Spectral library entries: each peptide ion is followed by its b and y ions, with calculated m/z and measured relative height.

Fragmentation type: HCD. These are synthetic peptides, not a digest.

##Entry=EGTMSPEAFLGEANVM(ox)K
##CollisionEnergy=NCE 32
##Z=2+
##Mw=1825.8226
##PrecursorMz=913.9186
147.113  8.07 [y1]
187.071  11.99 [b2]
288.119  59.67 [b3]
294.148  38.72 [y2]
393.217  14.42 [y3]
419.159  5.13 [b4]
506.192  9.61 [b5]
507.260  25.10 [y4]
578.297  31.05 [y5]
661.326  27.54 [y12(2+)]
704.842  3.46 [y13(2+)]
707.339  11.13 [y6]
764.361  77.20 [y7]
803.324  5.89 [b8]
877.445  40.94 [y8]
950.392  3.32 [b9]
1024.513  34.47 [y9]
1063.476  2.42 [b10]
1095.550  32.25 [y10]
1224.593  11.04 [y11]
1321.646  100.00 [y12]
1408.678  23.85 [y13]
1539.718  3.75 [y14]
END

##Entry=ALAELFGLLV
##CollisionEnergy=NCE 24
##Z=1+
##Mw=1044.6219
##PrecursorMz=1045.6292
385.208  3.96 [b4]
498.292  10.46 [b5]
548.344  7.33 [y5]
645.361  23.25 [b6]
661.428  4.48 [y6]
702.382  35.30 [b7]
815.466  100.00 [b8]
928.550  62.99 [b9]
END

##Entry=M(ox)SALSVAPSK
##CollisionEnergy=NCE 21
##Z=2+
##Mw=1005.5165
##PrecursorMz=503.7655
147.113  25.37 [y1]
235.075  97.95 [b2]
306.112  71.53 [b3]
331.198  77.73 [y3]
402.235  57.42 [y4]
419.196  31.54 [b4]
501.303  20.17 [y5]
588.335  100.00 [y6]
676.333  22.83 [b7]
701.419  75.29 [y7]
772.456  54.54 [y8]
859.488  22.53 [y9]
END

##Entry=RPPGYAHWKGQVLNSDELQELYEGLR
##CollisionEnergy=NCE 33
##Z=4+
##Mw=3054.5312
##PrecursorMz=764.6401
175.119  40.09 [y1]
345.224  47.68 [y3]
474.267  31.23 [y4]
547.288  9.91 [b9(2+)]
602.973  21.23 [b16(3+)]
637.330  100.00 [y5]
639.828  15.97 [b11(2+)]
642.336  18.55 [b6]
645.987  20.45 [b17(3+)]
689.362  18.98 [b12(2+)]
745.904  30.25 [b13(2+)]
750.414  68.12 [y6]
759.722  10.82 [y19(3+)]
779.395  16.52 [b7]
802.926  10.46 [b14(2+)]
861.431  14.40 [b22(3+)]
879.457  76.76 [y7]
883.442  10.19 [y22(3+)]
903.955  22.88 [b16(2+)]
904.445  44.36 [b23(3+)]
965.474  19.93 [b8]
968.477  44.82 [b17(2+)]
1007.516  62.35 [y8]
1025.019  14.86 [b18(2+)]
END